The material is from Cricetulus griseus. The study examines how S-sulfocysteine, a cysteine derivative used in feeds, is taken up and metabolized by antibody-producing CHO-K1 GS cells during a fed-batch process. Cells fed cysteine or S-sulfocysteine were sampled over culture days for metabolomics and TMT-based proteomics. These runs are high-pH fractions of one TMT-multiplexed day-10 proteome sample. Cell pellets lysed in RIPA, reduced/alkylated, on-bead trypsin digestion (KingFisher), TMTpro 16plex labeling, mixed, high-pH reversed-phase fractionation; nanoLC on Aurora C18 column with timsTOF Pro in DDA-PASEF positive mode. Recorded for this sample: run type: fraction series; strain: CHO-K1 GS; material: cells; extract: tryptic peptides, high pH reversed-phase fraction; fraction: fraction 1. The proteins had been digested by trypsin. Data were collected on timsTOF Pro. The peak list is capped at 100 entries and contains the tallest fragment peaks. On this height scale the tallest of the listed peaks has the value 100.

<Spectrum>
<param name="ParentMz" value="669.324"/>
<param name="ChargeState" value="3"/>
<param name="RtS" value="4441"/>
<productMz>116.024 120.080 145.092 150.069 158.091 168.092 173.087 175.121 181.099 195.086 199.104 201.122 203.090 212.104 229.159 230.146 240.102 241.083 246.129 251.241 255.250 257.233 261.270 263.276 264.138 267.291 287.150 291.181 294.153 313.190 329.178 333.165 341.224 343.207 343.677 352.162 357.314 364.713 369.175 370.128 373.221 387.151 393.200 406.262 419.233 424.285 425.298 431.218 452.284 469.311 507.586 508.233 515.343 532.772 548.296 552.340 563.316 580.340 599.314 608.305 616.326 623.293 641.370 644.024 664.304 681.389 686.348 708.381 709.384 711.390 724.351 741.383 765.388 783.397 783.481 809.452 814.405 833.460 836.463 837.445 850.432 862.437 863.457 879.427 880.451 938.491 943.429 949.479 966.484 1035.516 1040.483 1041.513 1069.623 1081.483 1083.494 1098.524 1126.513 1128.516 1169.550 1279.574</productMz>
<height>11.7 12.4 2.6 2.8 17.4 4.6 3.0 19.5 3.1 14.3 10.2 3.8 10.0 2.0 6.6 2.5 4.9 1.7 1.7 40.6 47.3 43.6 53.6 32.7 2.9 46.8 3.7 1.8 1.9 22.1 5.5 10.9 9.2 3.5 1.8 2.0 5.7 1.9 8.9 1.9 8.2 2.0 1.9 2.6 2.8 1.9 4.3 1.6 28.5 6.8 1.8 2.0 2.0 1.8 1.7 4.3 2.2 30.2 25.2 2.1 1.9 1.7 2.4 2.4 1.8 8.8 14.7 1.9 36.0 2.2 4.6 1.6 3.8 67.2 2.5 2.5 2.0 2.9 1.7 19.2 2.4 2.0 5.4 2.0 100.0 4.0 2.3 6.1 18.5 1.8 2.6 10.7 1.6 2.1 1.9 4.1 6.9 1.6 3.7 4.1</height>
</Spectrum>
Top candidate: (+304.21)-FQEQEC(+57.02)PPSPEPTR
ID confidence: 0.99
Elemental formula: C80[13C]7H133N21[15N]2O29S; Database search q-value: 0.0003; Species: Cricetulus griseus
Peak labels: 120.080 = imm(F), 158.091 = y1-NH3, 175.121 = y1, 343.677 = y6++, 373.221 = y3, 387.151 = internal EQE, 424.285 = a1, 452.284 = b1, 552.340 = a2, 563.316 = b2-NH3, 580.340 = b2, 599.314 = y5, 681.389 = a3, 686.348 = y6, 709.384 = b3, 765.388 = y7-H2O, 783.397 = y7, 809.452 = a4, 837.445 = b4, 862.437 = y8-H2O, 880.451 = y8, 938.491 = a5, 966.484 = b5, 1040.483 = y9, 1098.524 = a6, 1126.513 = b6, 1279.574 = y11-H2O